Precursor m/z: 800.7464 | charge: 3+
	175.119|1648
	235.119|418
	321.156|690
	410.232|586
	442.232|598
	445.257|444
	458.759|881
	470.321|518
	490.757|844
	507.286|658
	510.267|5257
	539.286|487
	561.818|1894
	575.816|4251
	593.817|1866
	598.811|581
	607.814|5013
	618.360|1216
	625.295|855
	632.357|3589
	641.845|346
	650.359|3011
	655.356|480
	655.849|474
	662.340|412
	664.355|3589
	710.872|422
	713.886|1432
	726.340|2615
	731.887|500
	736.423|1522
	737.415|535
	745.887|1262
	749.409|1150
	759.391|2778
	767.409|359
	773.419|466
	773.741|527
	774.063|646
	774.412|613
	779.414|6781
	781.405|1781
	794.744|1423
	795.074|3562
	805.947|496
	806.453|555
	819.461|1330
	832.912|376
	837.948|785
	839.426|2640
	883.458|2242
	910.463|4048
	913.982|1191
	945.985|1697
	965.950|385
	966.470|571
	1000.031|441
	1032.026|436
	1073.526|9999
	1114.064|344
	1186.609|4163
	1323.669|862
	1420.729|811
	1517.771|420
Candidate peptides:
#1 GKKRHEM[+15.9949]PPHIYAITDTAYR, probability 99%
Elemental formula: C106H166N32O30S
Theoretical neutral mass: 2399.2168 Da
Mass error: +0.2 ppm
Intensity explained: 73%
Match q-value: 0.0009
Organism: Homo sapiens
Interpreted peaks:
175.119: y_1
235.119: internal PH
321.156: y_2-17
442.232: b_7^2
445.257: internal PPHI
470.321: b_4
490.757: b_8^2
510.267: y_4
539.286: b_9^2
598.811: b_10-18^2
607.814: b_10^2
625.295: y_5
655.356: b_11-18^2
655.849: b_11-17^2
662.340: y_11^2
664.355: b_11^2
710.872: y_12^2
726.340: y_6
736.423: b_6
745.887: b_12^2
759.391: y_13^2
779.414: precursor-64^3
781.405: b_13^2
794.744: precursor-18^3
795.074: precursor-17^3
819.461: b_7-64
832.912: y_14^2
837.948: b_14^2
839.426: y_7
883.458: b_7
910.463: y_8
945.985: b_16^2
965.950: y_16^2
1032.026: b_18^2
1073.526: y_9
1186.609: y_10
1323.669: y_11
1420.729: y_12
1517.771: y_13

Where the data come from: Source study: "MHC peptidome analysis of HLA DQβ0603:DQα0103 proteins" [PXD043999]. Taxon: Homo sapiens. HLA class II DQB1*06:03:DQA1*01:03 proteins were purified from two EBV-transformed B cell lines and their bound peptides were identified by LC-MS/MS. The question is which HLA class I derived peptides are presented, in a line strongly reactive to a patient serum versus a weakly reactive one. Sample details: material: EBV-transformed B cell line, HLA-DQ peptidome. Keep in mind that nobody digested this sample with a protease before measuring it. The peptide ions were fragmented by HCD; the mass spectrometer was Q Exactive.